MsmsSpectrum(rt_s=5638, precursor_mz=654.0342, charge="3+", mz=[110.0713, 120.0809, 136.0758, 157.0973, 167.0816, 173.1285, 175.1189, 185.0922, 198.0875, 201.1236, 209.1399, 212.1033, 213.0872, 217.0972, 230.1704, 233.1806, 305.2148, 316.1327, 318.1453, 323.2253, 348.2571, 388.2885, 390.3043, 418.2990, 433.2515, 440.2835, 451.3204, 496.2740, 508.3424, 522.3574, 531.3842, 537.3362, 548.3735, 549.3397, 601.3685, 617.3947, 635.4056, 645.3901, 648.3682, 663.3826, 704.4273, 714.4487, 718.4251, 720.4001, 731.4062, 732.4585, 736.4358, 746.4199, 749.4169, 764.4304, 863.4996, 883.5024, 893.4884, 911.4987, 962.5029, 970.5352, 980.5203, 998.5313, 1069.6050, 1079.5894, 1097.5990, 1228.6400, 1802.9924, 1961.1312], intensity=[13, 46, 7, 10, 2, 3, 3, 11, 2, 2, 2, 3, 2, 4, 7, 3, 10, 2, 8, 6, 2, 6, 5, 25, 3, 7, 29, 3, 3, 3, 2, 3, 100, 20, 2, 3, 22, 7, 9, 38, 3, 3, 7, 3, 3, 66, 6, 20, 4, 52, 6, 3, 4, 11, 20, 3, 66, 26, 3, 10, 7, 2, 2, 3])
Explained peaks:
imm(F) 120.0809
PS-CO internal 157.0973
PS-H2O internal 167.0816
PS internal 185.0922
tag ion 305.2148
MPS internal 316.1327
a1 390.3043
b1 418.2990
y1 451.3204
y2 548.3735
b2 549.3397
y3-H2O 617.3947
y3 635.4056
b3 663.3826
y4-H2O 714.4487
y4 732.4585
a4 736.4358
b4-H2O 746.4199
b4 764.4304
y5 863.4996
a5 883.5024
b5-H2O 893.4884
b5 911.4987
a6 970.5352
b6-H2O 980.5203
b6 998.5313
a7 1069.6050
b7-H2O 1079.5894
b7 1097.5990
b8 1228.6400
ID: (tmtpro)-IMNTFSVMPSPK(tmtpro), probability 0.99
Modifications: a TMTpro tag on the N-terminus and a TMTpro tag on K12
Molecular formula: C76[13C]14H148N16[15N]4O23S2
Observed mass: 1959.081 Da
Order not fixed by the main ion series: none

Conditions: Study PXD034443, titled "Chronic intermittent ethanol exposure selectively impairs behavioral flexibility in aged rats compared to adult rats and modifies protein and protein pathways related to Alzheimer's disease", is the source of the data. The sample was prepared from Rattus norvegicus. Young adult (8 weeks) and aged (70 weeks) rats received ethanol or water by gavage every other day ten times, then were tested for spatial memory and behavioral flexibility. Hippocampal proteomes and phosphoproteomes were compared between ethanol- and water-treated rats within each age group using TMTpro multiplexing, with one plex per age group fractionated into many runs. The protease here was trypsin. The measurements were made on Q Exactive HF.